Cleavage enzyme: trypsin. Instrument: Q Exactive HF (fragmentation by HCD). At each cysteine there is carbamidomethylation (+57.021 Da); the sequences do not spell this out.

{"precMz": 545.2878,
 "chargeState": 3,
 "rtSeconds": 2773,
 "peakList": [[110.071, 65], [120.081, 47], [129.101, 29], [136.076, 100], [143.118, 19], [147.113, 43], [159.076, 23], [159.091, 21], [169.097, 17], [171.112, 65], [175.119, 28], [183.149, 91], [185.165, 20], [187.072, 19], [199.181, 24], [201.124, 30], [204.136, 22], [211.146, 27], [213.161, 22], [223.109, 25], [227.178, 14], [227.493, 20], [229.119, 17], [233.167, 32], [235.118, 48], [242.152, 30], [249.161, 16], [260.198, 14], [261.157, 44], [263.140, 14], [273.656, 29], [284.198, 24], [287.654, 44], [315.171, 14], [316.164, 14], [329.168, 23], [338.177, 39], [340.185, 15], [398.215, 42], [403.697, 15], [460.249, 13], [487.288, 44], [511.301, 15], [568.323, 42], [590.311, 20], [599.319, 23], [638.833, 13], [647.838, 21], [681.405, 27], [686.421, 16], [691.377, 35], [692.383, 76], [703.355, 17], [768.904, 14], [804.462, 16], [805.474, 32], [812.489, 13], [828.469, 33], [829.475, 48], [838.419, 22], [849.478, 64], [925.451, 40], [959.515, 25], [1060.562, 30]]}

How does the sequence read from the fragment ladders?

Precursor record: m/z 545.2878 | charge 3+ | neutral mass 1632.842 Da.

With water plus a proton (19.018) as the starting point, the y ladder from the C-terminus reads:
y1 147.113: +128.095 = K
y2 204.136: +57.023 = G
y3 261.157: +57.021 = G
y4 398.215: +137.058 = H
y5 511.301: +113.086 = L/I
y6 568.323: +57.022 = G
y7 681.405: +113.082 = L/I
y8 828.469: +147.064 = F
y9 959.515: +131.046 = M
y10 1060.562: +101.047 = T
From the last y ion up to MH+: 573.29 = a stretch of undetermined residues

b series | from N-terminus | start H+ (1.007):
b2 211.146: +210.139 = possibly L/I + P
b3 340.185: +129.039 = E

b 340.185 plus y 1060.562 differs from the neutral mass plus two protons by 234.11 = possibly A + Y, or F + S, or H + P

Reading, N- to C-terminus: <210.139>E<234.11>TMFLGLHGGK (unresolved stretches are given as masses). Mass does not tell L from I, so L stands for either.

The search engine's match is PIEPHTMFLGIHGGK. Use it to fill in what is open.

210.139 = PI (calculated 210.137)
234.11 = PH (calculated 234.112)
Calculated mass 1632.845 Da; observed 1632.842 Da.

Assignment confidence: 99%
Identified fragments:
- y1, 147.113
- y2, 204.136
- y3, 261.157
- y4, 398.215
- y5, 511.301
- y6, 568.323
- y7, 681.405
- y8, 828.469
- y9, 959.515
- y10, 1060.562
- y11²⁺, 599.319
- y12²⁺, 647.838
- y14²⁺, 768.904
- b2, 211.146
- b3, 340.185
- b5²⁺, 287.654
- b6²⁺, 338.177
- b7²⁺, 403.697
- y1-H2O, 129.101
- y11-H2O²⁺, 590.311
- y12-H2O²⁺, 638.833
- y13-H2O²⁺, 703.355
- b6-H2O²⁺, 329.168
- a2, 183.149
- internal LG-CO, 143.118
- internal LG, 171.112
- internal PH, 235.118
- internal LGI, 284.198
- imm H, 110.071
- imm F, 120.081